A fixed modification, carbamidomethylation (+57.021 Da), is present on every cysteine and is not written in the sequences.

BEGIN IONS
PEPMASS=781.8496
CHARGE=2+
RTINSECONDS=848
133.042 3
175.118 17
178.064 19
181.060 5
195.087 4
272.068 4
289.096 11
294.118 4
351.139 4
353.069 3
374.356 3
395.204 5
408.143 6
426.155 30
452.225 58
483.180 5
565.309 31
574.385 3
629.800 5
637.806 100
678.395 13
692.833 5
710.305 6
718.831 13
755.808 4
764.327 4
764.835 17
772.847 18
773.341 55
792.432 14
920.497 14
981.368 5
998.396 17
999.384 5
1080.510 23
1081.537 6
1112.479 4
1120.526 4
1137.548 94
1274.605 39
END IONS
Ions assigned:
175.118 → y1+ +R
395.204 → y3+ +GY
452.225 → y4+ +G
565.309 → y5+ +I
678.395 → y6+ +I
792.432 → y7+ +N
920.497 → y8+ +Q
1080.510 → y9+ +C
1137.548 → y10+ +G
1274.605 → y11+ +H
637.806 → y11++
289.096 → b2+ +CQ
426.155 → b3+ +H
483.180 → b4+ +G
998.396 → b8+
1120.526 → y10-NH3+
272.068 → b2-NH3+
408.143 → b3-H2O+
981.368 → b8-NH3+
133.042 → a1+
772.847 → precursor-H2O++
773.341 → precursor-NH3++
195.087 → internal-HG
Putative peptide: CQHGCQNIIGGYR
ID confidence: tentative
Lower-ranked matches: CQHGCQNILGGYR [tentative]
The sequence fits with Ile and with Leu.

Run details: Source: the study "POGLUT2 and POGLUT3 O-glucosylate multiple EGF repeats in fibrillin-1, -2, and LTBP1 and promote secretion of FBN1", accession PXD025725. The analysed material came from Homo sapiens. Purified proteins reduced (TCEP/urea), alkylated with iodoacetamide, trypsin digested, ZipTip C18 desalted; nano-LC on EasySpray PepMap C18, 30 min gradient, Q Exactive positive mode, top-10 HCD DDA. Experimental condition: strain: HEK293T; material: recombinant protein purified from conditioned medium; genotype: POGLUT2 and POGLUT3 double knockout; protein: FBN1 C-terminal fragment. Protease for the digest: trypsin. Recorded with HCD fragmentation (instrument: Q Exactive).